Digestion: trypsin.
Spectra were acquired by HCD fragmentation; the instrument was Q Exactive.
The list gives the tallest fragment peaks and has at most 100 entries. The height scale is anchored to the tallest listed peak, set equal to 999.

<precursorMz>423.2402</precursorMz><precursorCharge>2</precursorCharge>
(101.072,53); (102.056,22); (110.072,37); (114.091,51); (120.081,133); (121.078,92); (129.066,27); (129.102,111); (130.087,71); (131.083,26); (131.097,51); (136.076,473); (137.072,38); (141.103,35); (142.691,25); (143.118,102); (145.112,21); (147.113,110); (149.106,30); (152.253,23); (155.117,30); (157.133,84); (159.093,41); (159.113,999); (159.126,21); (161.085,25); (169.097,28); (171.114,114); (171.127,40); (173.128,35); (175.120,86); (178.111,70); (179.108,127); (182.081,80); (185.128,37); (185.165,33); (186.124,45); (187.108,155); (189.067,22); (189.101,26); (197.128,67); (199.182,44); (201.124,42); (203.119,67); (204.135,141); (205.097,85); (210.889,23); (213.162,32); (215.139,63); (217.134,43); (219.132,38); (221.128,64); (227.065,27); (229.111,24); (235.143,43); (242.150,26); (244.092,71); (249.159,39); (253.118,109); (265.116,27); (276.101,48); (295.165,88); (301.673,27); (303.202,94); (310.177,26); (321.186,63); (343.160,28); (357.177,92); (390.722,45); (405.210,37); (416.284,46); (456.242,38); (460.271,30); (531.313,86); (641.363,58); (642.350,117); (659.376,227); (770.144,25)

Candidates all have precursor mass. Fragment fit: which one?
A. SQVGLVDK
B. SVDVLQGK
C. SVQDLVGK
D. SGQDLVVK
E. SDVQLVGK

Candidate C. b and y ions matched to peaks: 2 for A, 5 for B, 8 for C, 1 for D and 5 for E.

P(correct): 99%
Peaks accounted for:
* 147.113 = y1 +K
* 204.135 = y2 +G
* 303.202 = y3 +V
* 416.284 = y4 +L
* 531.313 = y5 +D
* 659.376 = y6 +Q
* 187.108 = b2 +SV
* 642.350 = b6
* 129.102 = y1-H2O
* 130.087 = y1-NH3
* 186.124 = y2-H2O
* 641.363 = y6-H2O
* 321.186 = y6-H2O++
* 169.097 = b2-H2O
* 159.113 = a2
* 343.160 = int VQD
* 357.177 = int QDL
* 101.072 = Q immonium